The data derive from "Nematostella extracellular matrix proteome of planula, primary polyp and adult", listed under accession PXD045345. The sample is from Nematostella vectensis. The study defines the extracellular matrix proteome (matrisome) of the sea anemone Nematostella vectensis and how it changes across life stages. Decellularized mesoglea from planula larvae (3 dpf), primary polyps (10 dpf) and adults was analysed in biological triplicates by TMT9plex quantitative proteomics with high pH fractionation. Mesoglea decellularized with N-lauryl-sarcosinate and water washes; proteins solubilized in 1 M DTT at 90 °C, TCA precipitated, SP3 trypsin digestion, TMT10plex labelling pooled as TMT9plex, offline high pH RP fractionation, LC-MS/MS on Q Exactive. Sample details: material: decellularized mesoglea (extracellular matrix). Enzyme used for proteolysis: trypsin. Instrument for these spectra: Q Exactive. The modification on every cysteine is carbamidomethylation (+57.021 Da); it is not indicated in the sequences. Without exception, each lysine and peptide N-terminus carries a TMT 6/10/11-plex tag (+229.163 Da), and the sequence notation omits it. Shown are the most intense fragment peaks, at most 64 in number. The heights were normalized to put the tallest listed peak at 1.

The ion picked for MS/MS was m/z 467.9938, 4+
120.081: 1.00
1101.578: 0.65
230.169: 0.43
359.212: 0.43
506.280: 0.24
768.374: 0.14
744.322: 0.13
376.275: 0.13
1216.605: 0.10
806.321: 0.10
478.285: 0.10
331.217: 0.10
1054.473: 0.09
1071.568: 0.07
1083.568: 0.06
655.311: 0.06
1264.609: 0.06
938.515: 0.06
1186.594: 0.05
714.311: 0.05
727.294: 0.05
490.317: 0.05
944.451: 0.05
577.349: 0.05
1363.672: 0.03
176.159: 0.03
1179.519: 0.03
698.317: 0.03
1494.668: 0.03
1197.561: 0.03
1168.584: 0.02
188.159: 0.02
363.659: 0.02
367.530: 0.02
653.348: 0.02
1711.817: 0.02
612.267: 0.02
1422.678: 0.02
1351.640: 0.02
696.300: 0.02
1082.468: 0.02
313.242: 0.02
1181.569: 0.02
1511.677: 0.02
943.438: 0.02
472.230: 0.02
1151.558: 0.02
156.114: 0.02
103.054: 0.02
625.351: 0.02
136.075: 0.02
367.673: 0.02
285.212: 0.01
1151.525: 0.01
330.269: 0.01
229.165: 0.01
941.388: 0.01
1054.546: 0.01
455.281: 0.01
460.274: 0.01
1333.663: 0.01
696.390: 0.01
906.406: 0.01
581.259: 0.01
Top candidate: none found
Measured neutral mass: 1867.946 Da